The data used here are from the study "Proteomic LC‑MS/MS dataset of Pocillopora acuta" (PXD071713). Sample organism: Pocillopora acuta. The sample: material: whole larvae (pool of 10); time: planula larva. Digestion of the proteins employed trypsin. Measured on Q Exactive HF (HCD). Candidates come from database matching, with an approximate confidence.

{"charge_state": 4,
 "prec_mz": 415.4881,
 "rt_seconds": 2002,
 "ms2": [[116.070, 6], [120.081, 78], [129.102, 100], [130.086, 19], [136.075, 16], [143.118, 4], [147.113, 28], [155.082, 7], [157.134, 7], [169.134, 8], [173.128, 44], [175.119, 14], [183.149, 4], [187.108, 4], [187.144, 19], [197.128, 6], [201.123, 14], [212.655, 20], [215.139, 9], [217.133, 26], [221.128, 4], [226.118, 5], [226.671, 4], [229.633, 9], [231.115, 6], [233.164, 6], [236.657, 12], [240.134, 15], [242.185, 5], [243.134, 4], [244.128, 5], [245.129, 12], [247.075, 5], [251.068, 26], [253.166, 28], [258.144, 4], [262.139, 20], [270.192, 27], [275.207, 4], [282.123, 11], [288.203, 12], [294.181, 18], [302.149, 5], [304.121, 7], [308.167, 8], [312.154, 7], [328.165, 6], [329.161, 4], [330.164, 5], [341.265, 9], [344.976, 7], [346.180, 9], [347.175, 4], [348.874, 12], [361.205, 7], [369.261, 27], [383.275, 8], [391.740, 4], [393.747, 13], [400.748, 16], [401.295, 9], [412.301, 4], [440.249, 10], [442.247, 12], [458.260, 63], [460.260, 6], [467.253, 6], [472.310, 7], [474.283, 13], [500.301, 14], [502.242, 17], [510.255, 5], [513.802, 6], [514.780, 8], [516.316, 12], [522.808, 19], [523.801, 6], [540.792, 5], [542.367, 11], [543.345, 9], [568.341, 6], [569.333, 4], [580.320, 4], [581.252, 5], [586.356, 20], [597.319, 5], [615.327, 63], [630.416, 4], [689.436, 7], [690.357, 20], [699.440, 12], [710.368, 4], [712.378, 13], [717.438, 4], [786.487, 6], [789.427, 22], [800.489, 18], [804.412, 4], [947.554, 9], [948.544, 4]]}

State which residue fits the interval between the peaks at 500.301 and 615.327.
Here the gap is 115.026, a match for aspartate (D) with its residue mass of 115.027.

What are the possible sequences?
{"IRVMDPFTLKPVDK": "99%"}

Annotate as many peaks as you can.
147.113	y1
262.139	y2
361.205	y3
458.260	y4
229.633	y4 2+
586.356	y5
699.440	y6
800.489	y7
400.748	y7 2+
947.554	y8
474.283	y8 2+
522.808	y9 2+
348.874	y9 3+
580.320	y10 2+
270.192	b2
369.261	b3
500.301	b4
615.327	b5
308.167	b5 2+
712.378	b6
129.102	y1-H2O
130.086	y1-NH3
244.128	y2-H2O
440.249	y4-H2O
568.341	y5-H2O
569.333	y5-NH3
391.740	y7-H2O 2+
513.802	y9-H2O 2+
253.166	b2-NH3
597.319	b5-H2O
341.265	a3
169.134	int. PV-CO
187.144	int. TL-CO
197.128	int. PV
215.139	int. TL
217.133	int. PF-CO
231.115	int. VM
242.185	int. LK
245.129	int. PF
247.075	int. MD
312.154	int. PVD
502.242	int. RVMD
120.081	Imm-F